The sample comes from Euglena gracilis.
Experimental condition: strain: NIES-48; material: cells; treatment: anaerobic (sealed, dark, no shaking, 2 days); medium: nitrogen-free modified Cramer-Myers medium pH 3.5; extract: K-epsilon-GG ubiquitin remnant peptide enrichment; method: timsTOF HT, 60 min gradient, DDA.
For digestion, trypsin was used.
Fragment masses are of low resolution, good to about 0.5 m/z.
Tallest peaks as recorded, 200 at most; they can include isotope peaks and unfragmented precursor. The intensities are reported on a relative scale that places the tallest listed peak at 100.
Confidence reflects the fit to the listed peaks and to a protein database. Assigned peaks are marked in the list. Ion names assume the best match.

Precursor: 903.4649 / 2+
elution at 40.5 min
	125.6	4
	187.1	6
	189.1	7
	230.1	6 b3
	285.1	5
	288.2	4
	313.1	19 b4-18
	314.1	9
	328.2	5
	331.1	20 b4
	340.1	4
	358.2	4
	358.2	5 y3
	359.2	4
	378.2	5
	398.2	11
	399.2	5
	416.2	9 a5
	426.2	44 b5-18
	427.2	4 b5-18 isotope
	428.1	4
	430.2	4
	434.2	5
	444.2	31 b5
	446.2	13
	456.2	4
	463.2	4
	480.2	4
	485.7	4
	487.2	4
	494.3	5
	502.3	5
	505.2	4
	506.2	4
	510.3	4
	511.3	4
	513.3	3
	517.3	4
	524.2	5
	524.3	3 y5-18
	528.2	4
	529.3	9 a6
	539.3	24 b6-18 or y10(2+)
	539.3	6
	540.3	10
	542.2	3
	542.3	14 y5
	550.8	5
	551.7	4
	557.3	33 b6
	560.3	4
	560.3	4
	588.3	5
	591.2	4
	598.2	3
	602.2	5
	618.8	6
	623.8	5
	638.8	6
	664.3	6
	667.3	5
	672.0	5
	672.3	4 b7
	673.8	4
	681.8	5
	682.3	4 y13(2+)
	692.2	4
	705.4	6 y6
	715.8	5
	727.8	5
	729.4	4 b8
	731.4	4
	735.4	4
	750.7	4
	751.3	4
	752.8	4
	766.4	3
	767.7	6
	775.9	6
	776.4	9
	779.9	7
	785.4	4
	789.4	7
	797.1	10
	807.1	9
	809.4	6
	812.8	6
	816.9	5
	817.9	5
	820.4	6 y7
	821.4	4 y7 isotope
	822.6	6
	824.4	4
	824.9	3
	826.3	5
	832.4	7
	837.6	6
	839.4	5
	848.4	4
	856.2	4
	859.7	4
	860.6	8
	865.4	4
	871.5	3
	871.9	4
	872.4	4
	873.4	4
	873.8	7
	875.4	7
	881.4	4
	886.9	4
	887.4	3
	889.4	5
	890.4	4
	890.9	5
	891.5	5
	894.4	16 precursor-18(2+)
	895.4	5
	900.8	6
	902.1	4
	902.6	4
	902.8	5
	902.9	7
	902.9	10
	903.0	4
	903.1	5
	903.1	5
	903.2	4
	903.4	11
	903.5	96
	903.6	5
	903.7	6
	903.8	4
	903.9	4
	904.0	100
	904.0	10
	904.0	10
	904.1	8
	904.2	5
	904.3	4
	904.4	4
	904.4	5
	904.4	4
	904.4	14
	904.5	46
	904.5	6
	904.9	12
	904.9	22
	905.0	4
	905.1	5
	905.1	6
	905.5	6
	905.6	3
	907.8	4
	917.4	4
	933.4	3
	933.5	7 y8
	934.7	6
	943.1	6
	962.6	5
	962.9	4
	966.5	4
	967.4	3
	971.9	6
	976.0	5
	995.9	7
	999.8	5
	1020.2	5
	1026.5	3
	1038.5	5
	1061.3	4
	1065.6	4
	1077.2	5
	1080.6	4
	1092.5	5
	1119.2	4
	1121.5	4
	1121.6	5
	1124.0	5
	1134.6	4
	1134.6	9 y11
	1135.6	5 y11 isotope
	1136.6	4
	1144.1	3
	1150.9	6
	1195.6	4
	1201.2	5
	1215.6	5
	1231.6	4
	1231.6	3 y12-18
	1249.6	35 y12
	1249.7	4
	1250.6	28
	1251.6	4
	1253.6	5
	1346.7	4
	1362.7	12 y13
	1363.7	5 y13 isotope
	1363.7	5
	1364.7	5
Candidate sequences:
1. TGATILN[Deamidated]GGSIDYLANPK: 0.98
Modifications: deamidation on N7 | Elemental formula: C79H128N20O28 | Theoretical neutral mass: 1804.9207 Da | Explained intensity: 23% | Bond coverage: 11 of 17 | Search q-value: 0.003 | Precursor neutral mass: 1804.915 Da | Residues the ladder does not order: T1-A3, G9-S10, L14-A15, N16-K18